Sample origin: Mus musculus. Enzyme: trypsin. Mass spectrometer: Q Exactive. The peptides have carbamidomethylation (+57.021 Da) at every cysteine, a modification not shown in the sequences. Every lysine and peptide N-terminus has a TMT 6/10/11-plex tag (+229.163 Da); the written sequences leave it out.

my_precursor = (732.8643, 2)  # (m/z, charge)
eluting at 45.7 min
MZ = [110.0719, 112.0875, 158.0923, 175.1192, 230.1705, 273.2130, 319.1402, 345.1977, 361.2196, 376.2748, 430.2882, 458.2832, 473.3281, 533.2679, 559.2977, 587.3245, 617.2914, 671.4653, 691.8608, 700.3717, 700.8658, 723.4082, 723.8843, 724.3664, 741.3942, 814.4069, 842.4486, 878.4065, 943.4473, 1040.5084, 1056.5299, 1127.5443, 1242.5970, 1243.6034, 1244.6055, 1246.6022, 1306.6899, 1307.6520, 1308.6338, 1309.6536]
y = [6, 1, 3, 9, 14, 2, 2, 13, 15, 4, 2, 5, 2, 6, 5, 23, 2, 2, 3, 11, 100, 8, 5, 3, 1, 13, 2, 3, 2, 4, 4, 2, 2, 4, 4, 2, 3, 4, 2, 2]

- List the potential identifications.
  1. DLEPGTM[+15.9949]DSVR [probable]
2. DLEP[+15.9949]GTMDSVR [outside chance]
The peaks do not settle the modification site.

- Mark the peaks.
  175.1192 [y1], 361.2196 [y3], 878.4065 [y8], 345.1977 [b1], 458.2832 [b2], 587.3245 [b3], 741.3942 [b5], 842.4486 [b6], 158.0923 [y1-NH3], 814.4069 [y8-CH4SO], 943.4473 [y9-CH4SO], 1056.5299 [y10-CH4SO], 1040.5084 [b8-CH4SO], 1127.5443 [b9-CH4SO], 430.2882 [a2], 700.8658 [p-CH4SO++], 112.0875 [immonium R-NH3], 230.1705 [intact tag]

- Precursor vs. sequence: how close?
  The error is +0.8 ppm, given a calculated m/z of 732.8637.